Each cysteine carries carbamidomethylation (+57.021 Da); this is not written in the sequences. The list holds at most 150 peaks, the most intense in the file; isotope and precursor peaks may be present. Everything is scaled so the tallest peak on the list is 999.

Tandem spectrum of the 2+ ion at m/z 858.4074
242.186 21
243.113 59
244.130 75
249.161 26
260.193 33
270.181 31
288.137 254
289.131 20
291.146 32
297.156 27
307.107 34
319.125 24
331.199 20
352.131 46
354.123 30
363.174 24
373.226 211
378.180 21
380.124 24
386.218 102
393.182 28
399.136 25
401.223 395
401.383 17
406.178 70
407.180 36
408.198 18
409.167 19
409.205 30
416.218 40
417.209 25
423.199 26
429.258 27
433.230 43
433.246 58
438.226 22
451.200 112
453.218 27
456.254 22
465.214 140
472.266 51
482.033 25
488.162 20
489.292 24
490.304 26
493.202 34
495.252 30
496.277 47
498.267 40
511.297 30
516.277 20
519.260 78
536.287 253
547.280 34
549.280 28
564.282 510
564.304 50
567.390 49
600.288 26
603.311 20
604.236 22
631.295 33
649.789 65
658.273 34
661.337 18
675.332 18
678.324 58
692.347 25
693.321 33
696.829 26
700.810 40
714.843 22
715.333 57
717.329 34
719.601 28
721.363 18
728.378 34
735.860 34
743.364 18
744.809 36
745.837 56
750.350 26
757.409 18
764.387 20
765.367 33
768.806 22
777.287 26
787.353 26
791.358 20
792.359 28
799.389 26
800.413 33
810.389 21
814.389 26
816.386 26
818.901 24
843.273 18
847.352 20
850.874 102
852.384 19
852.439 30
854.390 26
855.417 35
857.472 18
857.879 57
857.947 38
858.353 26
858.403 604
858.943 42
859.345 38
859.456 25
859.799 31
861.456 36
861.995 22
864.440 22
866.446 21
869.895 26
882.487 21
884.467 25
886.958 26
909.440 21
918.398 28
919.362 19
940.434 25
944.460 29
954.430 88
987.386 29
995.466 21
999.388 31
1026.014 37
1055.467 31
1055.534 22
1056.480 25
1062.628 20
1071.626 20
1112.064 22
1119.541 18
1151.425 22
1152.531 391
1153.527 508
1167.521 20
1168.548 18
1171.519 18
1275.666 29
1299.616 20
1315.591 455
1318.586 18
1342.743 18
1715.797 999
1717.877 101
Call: MGVIYPTFEEYPNR
Confidence: 99%
Modifications: none
Formula: C79H114N18O23S
Theoretical neutral mass: 1714.8025 Da
Precursor error: -1.3 ppm
Explained intensity: 56%
Bond coverage: 10 of 13
From protein: Aminotransferase (Amuc_1749, B2UML1)
Position in protein: 343-356
Measured neutral mass: 1714.800 Da
Identified fragments: 1715.80 parent, 858.40 parent^2, 564.28 b5, 1153.53 y9 M+1, 1315.59 y10, 401.22 b4, 1152.53 y9, 288.14 b3, 536.29 a5, 373.23 a4, 386.22 y3, 954.43 y7, 649.79 y10-NH3^2, 678.32 y5, 433.25 internal GVIY, 270.18 internal GVI, 1055.47 y8, 549.28 y4, 714.84 y11^2, 909.44 b8, 1167.52 b10, 764.39 y12^2, 661.34 b6

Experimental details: The sample comes from Akkermansia muciniphila ATCC BAA-835. Sample conditions: strain: ATCC BAA-835; treatment: monoculture; medium: BHI base medium; material: cell pellet; time: 24 h. Cleaved with trypsin. For these measurements the instrument was timsTOF Pro.